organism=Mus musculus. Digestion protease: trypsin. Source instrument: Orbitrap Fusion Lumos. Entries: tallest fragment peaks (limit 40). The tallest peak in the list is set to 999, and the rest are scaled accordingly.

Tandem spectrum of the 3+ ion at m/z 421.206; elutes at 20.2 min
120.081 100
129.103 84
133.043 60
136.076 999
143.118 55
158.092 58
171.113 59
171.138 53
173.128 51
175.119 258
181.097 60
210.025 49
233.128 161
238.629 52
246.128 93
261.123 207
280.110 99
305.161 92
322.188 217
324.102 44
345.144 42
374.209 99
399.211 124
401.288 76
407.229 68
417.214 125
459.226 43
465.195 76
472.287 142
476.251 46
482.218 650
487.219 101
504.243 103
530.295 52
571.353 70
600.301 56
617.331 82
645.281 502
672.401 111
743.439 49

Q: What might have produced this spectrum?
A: DKPYLYC[Carbamidomethyl]FR, firm

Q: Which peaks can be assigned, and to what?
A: imm Y = 136.076, y3 = 482.218, y4 = 645.281, y1 = 175.119, y2 = 322.188, internal PY = 261.123, internal PY-CO = 233.128, b4 = 504.243, b4-NH3 = 487.219, imm F = 120.081, internal PYL = 374.209, y2-NH3 = 305.161, b5 = 617.331, y3-NH3 = 465.195, imm C(cam) = 133.043, y1-NH3 = 158.092, b5-NH3 = 600.301, a4 = 476.251, internal YC[Carbamidomethyl] = 324.102

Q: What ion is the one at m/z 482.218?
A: m/z 482.218 is assigned as y3, that is, the last 3 residues (CFR), charge 1+.